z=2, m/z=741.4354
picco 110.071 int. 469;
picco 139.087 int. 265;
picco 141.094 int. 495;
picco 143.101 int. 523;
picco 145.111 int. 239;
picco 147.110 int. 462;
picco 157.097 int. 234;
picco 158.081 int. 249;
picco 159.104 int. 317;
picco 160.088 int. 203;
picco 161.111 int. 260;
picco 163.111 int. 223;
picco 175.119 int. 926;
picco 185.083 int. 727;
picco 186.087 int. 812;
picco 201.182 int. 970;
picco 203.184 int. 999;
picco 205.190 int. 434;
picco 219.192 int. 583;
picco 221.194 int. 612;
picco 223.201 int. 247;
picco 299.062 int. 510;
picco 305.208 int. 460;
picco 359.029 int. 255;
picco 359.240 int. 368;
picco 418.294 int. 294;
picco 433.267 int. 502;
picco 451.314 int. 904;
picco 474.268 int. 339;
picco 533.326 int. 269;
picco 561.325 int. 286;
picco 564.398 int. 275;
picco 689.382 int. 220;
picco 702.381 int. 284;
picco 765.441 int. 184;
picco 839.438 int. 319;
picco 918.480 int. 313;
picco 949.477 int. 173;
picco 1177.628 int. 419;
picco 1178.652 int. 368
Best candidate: (itraq8)-QQLEDLK(itraq8) [85%] / (itraq8)-QQLDELK(itraq8) [10%]
Modifications: an iTRAQ 8-plex tag on the N-terminus and an iTRAQ 8-plex tag on K7
Chemical formula: C51[13C]14H112N16[15N]2O20
Error: -10.0 ppm
Explained intensity: 18%
Bonds covered: 4 of 6
Neutral mass: 1480.856 Da
Termini: one end was not made by the enzyme
Residues the ladder does not order: L3-D5
Fragment matches for the leading candidate: 305.21 cleaved tag; 433.27 b1; 451.31 y1; 533.33 a2; 561.33 b2; 564.40 y2; 918.48 b5

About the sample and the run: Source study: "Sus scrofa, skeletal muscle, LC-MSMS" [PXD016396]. This one is from Sus scrofa domesticus. Proteins were subjected to digestion with trypsin. Acquisition: HCD on Orbitrap Fusion.